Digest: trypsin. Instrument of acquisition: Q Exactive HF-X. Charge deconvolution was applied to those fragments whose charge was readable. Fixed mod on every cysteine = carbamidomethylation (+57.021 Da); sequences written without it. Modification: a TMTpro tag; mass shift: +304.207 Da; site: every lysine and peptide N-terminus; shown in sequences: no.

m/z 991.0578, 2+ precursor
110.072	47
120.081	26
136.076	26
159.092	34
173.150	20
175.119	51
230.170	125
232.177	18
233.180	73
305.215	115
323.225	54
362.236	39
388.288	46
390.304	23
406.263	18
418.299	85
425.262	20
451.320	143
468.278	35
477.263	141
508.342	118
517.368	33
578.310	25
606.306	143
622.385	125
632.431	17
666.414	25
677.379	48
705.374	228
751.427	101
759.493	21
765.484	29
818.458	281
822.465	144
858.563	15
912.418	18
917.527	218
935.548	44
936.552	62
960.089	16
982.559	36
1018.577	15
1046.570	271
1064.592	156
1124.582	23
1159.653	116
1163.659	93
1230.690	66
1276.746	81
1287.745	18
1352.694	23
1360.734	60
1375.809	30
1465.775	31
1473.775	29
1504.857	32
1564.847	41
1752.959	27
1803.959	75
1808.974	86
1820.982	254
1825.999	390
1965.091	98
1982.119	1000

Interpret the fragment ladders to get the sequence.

The precursor ion at m/z 991.0578 carries charge 2+, so its neutral mass is 1980.101 Da.

Start at 19.018 (water plus a proton) and follow the y series from the C-terminus:
y1 451.320: +432.302 = K(+304.21)
y2 508.342: +57.022 = G
y3 622.385: +114.043 = N
y4 751.427: +129.042 = E
y5 822.465: +71.038 = A
y6 935.548: +113.083 = L/I
y7 1064.592: +129.044 = E
y8 1163.659: +99.067 = V
y9 1276.746: +113.087 = L/I
y10 1375.809: +99.063 = V
y11 1504.857: +129.048 = E
Step from the final y ion to the whole peptide (MH+): 476.25 = perhaps D + G, after taking off the terminal +304.21 (order unknown)

b ladder, read from the N-terminal end, beginning with a proton (1.007):
b1 362.236: +361.229 = G with the terminal +304.21
b2 477.263: +115.027 = D
b3 606.306: +129.043 = E
b4 705.374: +99.068 = V
b5 818.458: +113.084 = L/I
b6 917.527: +99.069 = V
b7 1046.570: +129.043 = E
b8 1159.653: +113.083 = L/I
b9 1230.690: +71.037 = A
b11 1473.775: +243.085 = perhaps D + Q, or E + N, or G + W (order unknown)
Difference between MH+ less water and the last b ion: 489.32 = perhaps G + K(+304.21) (order unknown)

This spectrum was matched to GDEVLVELAENGK, which has a computed mass of 1980.102 Da. The mass differences alone cannot distinguish L from I.

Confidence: 99%
Ions assigned: 305.215 is whole tag, 362.236 is b1, 451.320 is y1, 468.278 is y6^2, 477.263 is b2, 508.342 is y2, 578.310 is a3, 606.306 is b3, 622.385 is y3, 677.379 is a4, 705.374 is b4, 751.427 is y4, 818.458 is b5, 822.465 is y5, 917.527 is b6, 935.548 is y6, 1018.577 is a7, 1046.570 is b7, 1064.592 is y7, 1159.653 is b8, 1163.659 is y8, 1230.690 is b9, 1276.746 is y9, 1375.809 is y10, 1473.775 is b11, 1504.857 is y11